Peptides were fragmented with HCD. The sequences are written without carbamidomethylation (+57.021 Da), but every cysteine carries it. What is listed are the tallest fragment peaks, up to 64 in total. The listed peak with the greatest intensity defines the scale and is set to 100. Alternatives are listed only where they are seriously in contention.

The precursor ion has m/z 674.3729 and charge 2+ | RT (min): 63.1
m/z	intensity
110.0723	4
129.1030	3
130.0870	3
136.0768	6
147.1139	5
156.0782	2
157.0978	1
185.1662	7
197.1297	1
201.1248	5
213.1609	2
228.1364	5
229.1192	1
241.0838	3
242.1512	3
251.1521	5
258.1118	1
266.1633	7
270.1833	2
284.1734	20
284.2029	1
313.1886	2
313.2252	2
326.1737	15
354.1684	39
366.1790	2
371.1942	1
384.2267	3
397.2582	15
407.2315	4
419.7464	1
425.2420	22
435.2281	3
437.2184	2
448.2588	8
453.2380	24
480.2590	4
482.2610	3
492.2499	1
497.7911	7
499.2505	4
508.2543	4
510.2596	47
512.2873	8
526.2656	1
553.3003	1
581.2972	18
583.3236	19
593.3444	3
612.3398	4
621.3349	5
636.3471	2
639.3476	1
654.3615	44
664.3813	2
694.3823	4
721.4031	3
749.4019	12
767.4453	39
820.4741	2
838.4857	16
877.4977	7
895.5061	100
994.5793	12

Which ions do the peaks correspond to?
147.1139 y1, 284.1734 y2, 397.2582 y3, 512.2873 y4, 583.3236 y5, 654.3615 y6, 767.4453 y7, 384.2267 y7²⁺, 838.4857 y8, 419.7464 y8²⁺, 895.5061 y9, 448.2588 y9²⁺, 994.5793 y10, 497.7911 y10²⁺, 241.0838 b2, 354.1684 b3, 453.2380 b4, 510.2596 b5, 581.2972 b6, 694.3823 b7, 129.1030 y1-H2O, 130.0870 y1-NH3, 266.1633 y2-H2O, 636.3471 y6-H2O, 820.4741 y8-H2O, 877.4977 y9-H2O, 435.2281 b4-H2O, 492.2499 b5-H2O, 326.1737 a3, 425.2420 a4, 482.2610 a5, 553.3003 a6, 157.0978 int(VG), 185.1662 int(LV-CO), 201.1248 int(DL-CO), 213.1609 int(LV), 228.1364 int(VGA), 229.1192 int(DL), 242.1512 int(GAL), 251.1521 int(LH), 258.1118 int(AAD), 270.1833 int(LVG), 313.1886 int(GALA), 366.1790 int(DLH), 371.1942 int(LAAD), 437.2184 int(ADLH), 110.0723 imm(H)

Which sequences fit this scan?
(pyro)-QELVGALAADLHK
Conf.: 0.99